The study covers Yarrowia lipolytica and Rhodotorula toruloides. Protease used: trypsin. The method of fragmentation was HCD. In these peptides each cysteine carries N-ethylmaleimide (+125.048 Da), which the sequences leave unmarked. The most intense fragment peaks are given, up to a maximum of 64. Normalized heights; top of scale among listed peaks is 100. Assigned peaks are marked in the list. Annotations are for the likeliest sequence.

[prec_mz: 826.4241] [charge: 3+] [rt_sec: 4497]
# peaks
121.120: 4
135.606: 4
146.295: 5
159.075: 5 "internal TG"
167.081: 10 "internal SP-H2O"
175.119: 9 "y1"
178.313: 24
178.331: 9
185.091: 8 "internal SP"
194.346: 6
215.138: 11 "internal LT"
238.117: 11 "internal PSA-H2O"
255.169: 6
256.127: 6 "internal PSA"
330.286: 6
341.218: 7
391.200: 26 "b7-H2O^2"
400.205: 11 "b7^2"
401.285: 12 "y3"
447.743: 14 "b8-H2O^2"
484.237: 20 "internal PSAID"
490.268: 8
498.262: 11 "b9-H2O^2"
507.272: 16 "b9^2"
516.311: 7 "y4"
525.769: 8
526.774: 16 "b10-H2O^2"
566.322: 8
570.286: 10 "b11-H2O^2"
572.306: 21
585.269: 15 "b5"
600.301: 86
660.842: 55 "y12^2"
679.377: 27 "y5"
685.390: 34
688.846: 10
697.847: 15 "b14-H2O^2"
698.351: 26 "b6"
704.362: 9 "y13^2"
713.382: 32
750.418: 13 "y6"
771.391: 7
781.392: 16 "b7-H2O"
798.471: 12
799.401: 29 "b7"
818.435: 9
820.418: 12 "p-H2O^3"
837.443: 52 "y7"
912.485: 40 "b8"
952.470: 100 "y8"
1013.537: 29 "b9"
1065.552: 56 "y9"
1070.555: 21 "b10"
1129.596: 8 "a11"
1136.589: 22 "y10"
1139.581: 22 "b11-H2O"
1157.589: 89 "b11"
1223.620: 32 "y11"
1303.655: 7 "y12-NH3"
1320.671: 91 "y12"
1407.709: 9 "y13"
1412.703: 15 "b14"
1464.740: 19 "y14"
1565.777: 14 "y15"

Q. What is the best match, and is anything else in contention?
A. RDANQLTLTGSPSAIDSAYDIIR (prob. 0.99)

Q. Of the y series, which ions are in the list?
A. y1, y3, y4, y5, y6, y7, y8, y9, y10, y11, y12, y13, y14 and y15.

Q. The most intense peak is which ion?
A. What appears at m/z 952.470 is y8, namely the last 8 residues (DSAYDIIR), charge 1+.

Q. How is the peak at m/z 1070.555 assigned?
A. At m/z 1070.555: b10, corresponding to the first 10 residues (RDANQLTLTG), charge 1+.

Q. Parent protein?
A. K Homology domain-containing protein (AAT19DRAFT_13109, A0A2T0ADL2, Rhodotorula toruloides), residues 1323 to 1345 (not unique: other genes encoding it, 2).